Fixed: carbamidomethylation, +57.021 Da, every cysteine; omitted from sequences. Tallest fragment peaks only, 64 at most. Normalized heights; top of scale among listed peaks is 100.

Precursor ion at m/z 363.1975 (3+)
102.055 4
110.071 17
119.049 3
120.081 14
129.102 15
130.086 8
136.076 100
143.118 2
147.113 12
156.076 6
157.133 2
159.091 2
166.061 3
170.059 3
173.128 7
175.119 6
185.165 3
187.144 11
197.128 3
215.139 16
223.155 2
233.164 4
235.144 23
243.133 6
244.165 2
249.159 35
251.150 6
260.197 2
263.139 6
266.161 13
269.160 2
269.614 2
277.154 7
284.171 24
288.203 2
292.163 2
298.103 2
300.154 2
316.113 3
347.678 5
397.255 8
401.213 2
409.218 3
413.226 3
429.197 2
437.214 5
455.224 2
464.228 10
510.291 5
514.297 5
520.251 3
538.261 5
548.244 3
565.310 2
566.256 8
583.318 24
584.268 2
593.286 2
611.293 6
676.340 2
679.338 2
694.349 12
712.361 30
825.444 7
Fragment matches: 147.113 (y1 +K), 284.171 (y2 +H), 397.255 (y3 +I), 583.318 (y5 +GE), 292.163 (y5 2+), 712.361 (y6 +E), 825.444 (y7 +L), 413.226 (y7 2+), 263.139 (b2 +VY), 129.102 (y1-H2O), 130.086 (y1-NH3), 266.161 (y2-H2O), 565.310 (y5-H2O), 694.349 (y6-H2O), 347.678 (y6-H2O 2+), 235.144 (a2), 215.139 (internal LE-CO), 223.155 (internal IH-CO), 243.133 (internal LE), 249.159 (internal YL-CO), 251.150 (internal IH), 277.154 (internal YL), 298.103 (internal EGE-H2O), 300.154 (internal LEG), 316.113 (internal EGE), 429.197 (internal LEGE), 437.214 (internal GEIH), 102.055 (E immonium), 110.071 (H immonium), 136.076 (Y immonium)
Match: VYLEGEIHK
ID confidence: 0.99
PTMs: none
Calculated monoisotopic mass: 1086.5710 Da
Error: -0.3 ppm
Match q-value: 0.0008

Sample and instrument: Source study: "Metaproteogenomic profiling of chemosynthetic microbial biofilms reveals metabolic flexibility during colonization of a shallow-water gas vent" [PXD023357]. Sample details: organism: microbial mat metagenome (Epsilon- and Gammaproteobacteria); material: filamentous microbial biofilm; setting: shallow-water marine gas vent, about 3 m depth; extract: total protein, Laemmli buffer and urea, in-gel trypsin digest; method: label-free nanoLC-MS/MS, C18, Q Exactive HF, data-dependent acquisition. Digested with trypsin.